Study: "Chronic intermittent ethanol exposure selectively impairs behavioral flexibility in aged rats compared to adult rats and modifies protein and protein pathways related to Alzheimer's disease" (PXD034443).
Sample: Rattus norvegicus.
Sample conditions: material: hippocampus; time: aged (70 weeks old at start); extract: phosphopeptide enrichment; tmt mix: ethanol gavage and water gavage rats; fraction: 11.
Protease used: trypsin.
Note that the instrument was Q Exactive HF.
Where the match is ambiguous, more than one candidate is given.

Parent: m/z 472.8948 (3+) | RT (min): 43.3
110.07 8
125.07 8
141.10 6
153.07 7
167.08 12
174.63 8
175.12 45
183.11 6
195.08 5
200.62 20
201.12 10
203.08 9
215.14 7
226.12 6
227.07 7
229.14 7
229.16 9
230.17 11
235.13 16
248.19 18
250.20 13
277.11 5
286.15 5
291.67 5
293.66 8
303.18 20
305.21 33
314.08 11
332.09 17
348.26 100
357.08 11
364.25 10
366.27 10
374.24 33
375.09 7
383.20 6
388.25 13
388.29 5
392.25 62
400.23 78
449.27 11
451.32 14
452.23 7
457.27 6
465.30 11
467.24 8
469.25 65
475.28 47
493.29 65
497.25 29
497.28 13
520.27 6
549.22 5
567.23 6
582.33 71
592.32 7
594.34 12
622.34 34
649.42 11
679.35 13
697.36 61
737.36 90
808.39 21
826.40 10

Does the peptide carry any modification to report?
Yes, it is modified: a TMTpro tag on the N-terminus and phosphorylation on S6.

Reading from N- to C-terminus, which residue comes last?
Arginine, R.

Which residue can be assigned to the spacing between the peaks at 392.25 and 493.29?
Difference 101.04, in line with threonine (T) (residue mass 101.05).

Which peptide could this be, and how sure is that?
(+304.21)-STEDLS(+79.97)PQR
Reliability: 0.99

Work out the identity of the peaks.
ion	m/z
b4	737.36
y3	400.23
y5-H3PO4	582.33
y4-H3PO4	469.25
b2	493.29
b1	392.25
y6-H3PO4	697.36
b2-H2O	475.28
y1	175.12
b3	622.34
tag ion	305.21
y2	303.18
y3++	200.62
y4-H3PO4++	235.13
a3	594.34
a2	465.30
a1	364.25
y7-H3PO4	826.40
int(PQ)	226.12
y3-NH3	383.20
y4	567.23
y4-H2O	549.22
y2-NH3	286.15
y5-H3PO4++	291.67